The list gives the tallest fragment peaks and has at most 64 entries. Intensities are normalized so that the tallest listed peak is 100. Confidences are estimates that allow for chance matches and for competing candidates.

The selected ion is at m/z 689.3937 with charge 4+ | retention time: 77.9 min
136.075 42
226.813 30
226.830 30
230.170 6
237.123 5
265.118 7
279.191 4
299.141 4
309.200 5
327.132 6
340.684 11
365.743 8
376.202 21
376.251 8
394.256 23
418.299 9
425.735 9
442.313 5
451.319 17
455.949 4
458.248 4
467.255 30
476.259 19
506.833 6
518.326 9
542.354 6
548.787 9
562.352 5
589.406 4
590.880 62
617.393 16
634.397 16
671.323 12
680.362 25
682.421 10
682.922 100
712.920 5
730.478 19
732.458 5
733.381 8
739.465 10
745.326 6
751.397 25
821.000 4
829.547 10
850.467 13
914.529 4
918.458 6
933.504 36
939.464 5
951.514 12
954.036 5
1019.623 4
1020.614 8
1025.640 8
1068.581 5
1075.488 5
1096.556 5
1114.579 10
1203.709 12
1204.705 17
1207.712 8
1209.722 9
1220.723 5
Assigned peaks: {"y7²⁺": 682.922, "y5²⁺": 590.880, "Imm-Y": 136.075, "b6-H2O": 933.504, "b3": 680.362, "b4": 751.397, "y5³⁺": 394.256, "y1": 451.319, "y6²⁺": 634.397, "b5": 850.467, "b6": 951.514, "y8²⁺": 739.465, "b7": 1114.579, "b1": 418.299, "b4-H2O": 733.381, "internal TY": 265.118, "y3²⁺": 506.833, "internal YY": 327.132, "y4²⁺": 542.354, "internal TY-CO": 237.123, "b7-H2O": 1096.556, "y2²⁺": 442.313, "internal EK[+304.2071]": 562.352, "internal PSPAEK[+304.2071]": 914.529, "y9²⁺": 821.000, "internal YY-CO": 299.141}
Possible sequences: {"[+304.2071]-LM[+15.9949]DAVTYYLPSPAEK[+304.2071]K[+304.2071]": "very high"}
Modifications: a TMTpro tag on the N-terminus, oxidation on M2, a TMTpro tag on K15 and a TMTpro tag on K16
Share of listed intensity explained: 54%
Bond coverage: 14 of 15
Protein: Elongation factor G 2 (fusA2, Q6MP77)
Species: Bdellovibrio bacteriovorus

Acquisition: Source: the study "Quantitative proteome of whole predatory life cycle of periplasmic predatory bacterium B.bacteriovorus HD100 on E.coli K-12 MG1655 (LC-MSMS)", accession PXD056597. The material is from Bdellovibrio bacteriovorus HD100. The sample: strain: HD100 and K-12 MG1655; material: cell pellet; genotype: wild type; medium: Ca/HEPES buffer. Peptides were produced with trypsin as the protease. Measured on Orbitrap Fusion Lumos.